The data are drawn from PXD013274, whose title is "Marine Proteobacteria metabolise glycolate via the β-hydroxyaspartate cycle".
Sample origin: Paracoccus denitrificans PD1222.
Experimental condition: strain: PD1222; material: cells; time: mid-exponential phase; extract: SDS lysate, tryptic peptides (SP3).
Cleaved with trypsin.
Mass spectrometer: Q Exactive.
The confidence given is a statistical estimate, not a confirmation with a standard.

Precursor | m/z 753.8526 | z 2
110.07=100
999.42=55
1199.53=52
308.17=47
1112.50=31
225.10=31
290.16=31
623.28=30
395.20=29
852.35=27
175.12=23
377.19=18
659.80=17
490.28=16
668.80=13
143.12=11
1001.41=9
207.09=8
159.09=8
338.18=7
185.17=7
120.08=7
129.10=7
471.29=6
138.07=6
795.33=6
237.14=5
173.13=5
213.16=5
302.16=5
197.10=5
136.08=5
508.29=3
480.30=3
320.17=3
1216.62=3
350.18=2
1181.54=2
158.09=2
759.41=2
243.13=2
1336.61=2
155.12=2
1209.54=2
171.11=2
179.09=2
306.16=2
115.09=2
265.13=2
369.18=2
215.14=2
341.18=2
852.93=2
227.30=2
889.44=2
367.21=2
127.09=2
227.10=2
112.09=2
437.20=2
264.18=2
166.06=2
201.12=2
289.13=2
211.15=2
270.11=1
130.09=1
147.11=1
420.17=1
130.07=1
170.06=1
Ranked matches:
1. AVHSIFGGDWMMR | 0.99
Mods: none; Precursor error: -0.1 ppm; Cleavages seen: 10 of 12; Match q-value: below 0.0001; Protein: 3,4-dihydroxy-2-butanone 4-phosphate synthase (ribB, A1B2B1); Species: Paracoccus denitrificans; Order not fixed by the main ion series: A1-V2, G8-D9
Peak identities: 110.07 [imm H]; 112.09 [imm R-NH3]; 120.08 [imm F]; 143.12 [a2+]; 158.09 [y1-NH3+]; 159.09 [imm W]; 171.11 [b2+]; 173.13 [int(SI-CO)]; 175.12 [y1+]; 197.10 [int(HS-CO)]; 201.12 [int(SI)]; 207.09 [int(HS-H2O)]; 225.10 [int(HS)]; 237.14 [int(VH)]; 289.13 [y2-NH3+]; 290.16 [b3-H2O+]; 306.16 [y2+]; 308.17 [b3+]; 320.17 [int(HSI-H2O)]; 338.18 [int(HSI)]; 367.21 [a4+]; 377.19 [b4-H2O+]; 395.20 [b4+]; 420.17 [y3-NH3+]; 437.20 [y3+]; 480.30 [a5+]; 490.28 [b5-H2O+]; 508.29 [b5+]; 623.28 [y4+]; 659.80 [y11-H2O++]; 668.80 [y11++]; 795.33 [y6+]; 852.35 [y7+]; 999.42 [y8+]; 1112.50 [y9+]; 1199.53 [y10+]; 1336.61 [y11+]